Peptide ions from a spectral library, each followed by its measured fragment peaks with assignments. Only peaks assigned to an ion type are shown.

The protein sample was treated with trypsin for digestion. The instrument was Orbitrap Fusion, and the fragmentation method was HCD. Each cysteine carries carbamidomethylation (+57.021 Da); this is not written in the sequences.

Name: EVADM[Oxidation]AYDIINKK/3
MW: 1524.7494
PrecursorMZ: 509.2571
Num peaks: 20
129.1021 33 y1-H2O
136.0755 58 imm(Y)
147.1125 24 y1
200.1391 23 internal-IN-CO
201.1230 100 a2
211.1072 13 b2-H2O
228.1339 16 internal-IN
229.1180 20 b2
263.0693 16 internal-DM[Oxidation]
334.1065 27 internal-ADM[Oxidation]
389.2502 23 y3
502.3343 22 y4
556.2938 13 y9²⁺
613.8075 13 y10²⁺
615.4185 13 y5
617.3264 15 y11-CH4SO²⁺
649.3240 15 y11²⁺
730.4457 22 y6
893.5074 21 y7
964.5447 17 y8
Probability correct: 99%

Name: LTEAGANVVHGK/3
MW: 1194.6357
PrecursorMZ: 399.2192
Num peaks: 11
110.0713 60 imm(H)
129.1022 100 y1-H2O
130.0863 35 y1-NH3
147.1127 50 y1
187.1440 27 a2
197.1284 18 b2-H2O
204.1343 23 y2
215.1390 16 b2
341.1934 50 y3
440.2620 24 y4
781.4318 15 y8
Probability correct: 99%